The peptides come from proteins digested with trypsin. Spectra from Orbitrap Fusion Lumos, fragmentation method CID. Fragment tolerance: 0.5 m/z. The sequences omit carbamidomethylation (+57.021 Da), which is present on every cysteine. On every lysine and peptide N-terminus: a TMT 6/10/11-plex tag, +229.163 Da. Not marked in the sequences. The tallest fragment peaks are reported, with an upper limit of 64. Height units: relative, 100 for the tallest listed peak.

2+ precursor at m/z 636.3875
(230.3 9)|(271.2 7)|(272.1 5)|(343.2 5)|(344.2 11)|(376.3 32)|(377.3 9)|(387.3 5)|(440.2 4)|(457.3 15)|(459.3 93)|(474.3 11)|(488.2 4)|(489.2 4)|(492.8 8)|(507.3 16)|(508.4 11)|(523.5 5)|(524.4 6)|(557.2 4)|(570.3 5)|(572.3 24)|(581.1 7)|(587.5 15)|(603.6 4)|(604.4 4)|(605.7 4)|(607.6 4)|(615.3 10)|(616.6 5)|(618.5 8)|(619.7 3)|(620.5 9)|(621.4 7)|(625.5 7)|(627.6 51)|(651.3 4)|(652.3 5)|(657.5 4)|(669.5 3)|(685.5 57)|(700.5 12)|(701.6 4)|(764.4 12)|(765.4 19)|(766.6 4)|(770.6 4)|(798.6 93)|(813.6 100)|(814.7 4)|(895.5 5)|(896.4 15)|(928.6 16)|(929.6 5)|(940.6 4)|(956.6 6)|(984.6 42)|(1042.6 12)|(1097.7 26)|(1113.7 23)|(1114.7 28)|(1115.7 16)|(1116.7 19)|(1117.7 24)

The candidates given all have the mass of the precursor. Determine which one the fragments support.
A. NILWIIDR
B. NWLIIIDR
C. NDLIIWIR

The answer is C. How many b and y ions match? 5 for A, 3 for B and 12 for C.

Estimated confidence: firm, 99%
Fragment ions: {"y6": 813.6, "b5": 798.6, "b2": 459.3, "b4": 685.5, "prec-18(2+)": 627.6, "b6": 984.6, "b7": 1097.7, "b3": 572.3, "y7": 928.6, "y3-17": 457.3, "y4": 587.5, "y5": 700.5, "b1": 344.2, "y3": 474.3, "y2-17": 271.2, "a6": 956.6, "y4-17": 570.3, "y7 13C": 929.6, "y6 13C": 814.7, "y5 13C": 701.6, "a4": 657.5, "a5": 770.6}